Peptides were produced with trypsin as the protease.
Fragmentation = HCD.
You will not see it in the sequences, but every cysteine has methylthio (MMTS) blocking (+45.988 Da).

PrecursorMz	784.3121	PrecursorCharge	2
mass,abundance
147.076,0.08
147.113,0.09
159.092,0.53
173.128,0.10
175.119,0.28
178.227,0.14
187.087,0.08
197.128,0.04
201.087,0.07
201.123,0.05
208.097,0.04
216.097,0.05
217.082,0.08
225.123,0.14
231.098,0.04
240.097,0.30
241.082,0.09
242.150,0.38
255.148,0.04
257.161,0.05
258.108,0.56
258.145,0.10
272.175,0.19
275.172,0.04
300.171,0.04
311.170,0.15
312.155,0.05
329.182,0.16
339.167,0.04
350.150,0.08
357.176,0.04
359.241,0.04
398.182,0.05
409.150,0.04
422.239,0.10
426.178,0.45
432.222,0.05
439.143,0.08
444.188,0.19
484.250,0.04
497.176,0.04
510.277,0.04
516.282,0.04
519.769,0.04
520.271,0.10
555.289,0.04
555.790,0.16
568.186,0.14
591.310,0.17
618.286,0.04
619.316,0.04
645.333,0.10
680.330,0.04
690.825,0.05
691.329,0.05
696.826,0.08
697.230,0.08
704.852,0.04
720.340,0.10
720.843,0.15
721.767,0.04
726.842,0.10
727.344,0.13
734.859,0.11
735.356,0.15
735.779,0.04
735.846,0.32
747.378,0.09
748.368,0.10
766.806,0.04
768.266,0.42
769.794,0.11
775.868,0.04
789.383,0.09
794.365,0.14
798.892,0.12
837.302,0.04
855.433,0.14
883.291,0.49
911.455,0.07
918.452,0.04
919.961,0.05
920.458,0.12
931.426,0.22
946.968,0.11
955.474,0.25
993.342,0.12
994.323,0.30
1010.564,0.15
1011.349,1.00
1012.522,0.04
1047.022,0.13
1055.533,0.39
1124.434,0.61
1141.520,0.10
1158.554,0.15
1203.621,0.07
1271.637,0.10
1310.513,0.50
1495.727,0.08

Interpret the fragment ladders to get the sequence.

The precursor ion at m/z 784.3121 carries charge 2+, so its neutral mass is 1566.610 Da.

y ladder as read from the C-terminus, with water plus a proton (19.018) as the base:
y1 175.119: +156.101 = R
y3 439.143: +264.024 = possibly C(+45.99) + D (order not shown)
y4 568.186: +129.043 = E
y5 697.230: +129.044 = E
y6 768.266: +71.036 = A
y7 883.291: +115.025 = D
y8 1011.349: +128.058 = Q
y9 1124.434: +113.085 = L/I
y10 1310.513: +186.079 = W
What remains between the final y ion and the whole peptide (MH+)? 257.10 = possibly A + W, or E + Q (order not shown)

With a proton (1.007) as the starting point, the b ladder from the N-terminus reads:
b2 258.108: +257.101 = possibly A + W, or E + Q (order not shown)
b3 444.188: +186.080 = W

Reading, N- to C-terminus: [257.101]WLQDAEE[264.024]R (unresolved stretches are given as masses). Any L could be I.

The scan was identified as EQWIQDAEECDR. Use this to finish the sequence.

- EQ: calculated 257.101, observed 257.101
- C[Methylthio]D: calculated 264.024, observed 264.024
Calculated mass 1566.608 Da; observed 1566.610 Da.

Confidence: very high
Marked peaks: imm W at 159.092; y1 at 175.119; int(AE) at 201.087; b2-H2O at 240.097; b2-NH3 at 241.082; int(IQ) at 242.150; b2 at 258.108; int(WI-CO) at 272.175; int(WI) at 300.171; int(IQD) at 357.176; b3-H2O at 426.178; y3 at 439.143; b3 at 444.188; y8-H2O 2+ at 497.176; y4 at 568.186; y5 at 697.230; y6 at 768.266; y7 at 883.291; y8-H2O at 993.342; y8-NH3 at 994.323; y8 at 1011.349; y9 at 1124.434; y10 at 1310.513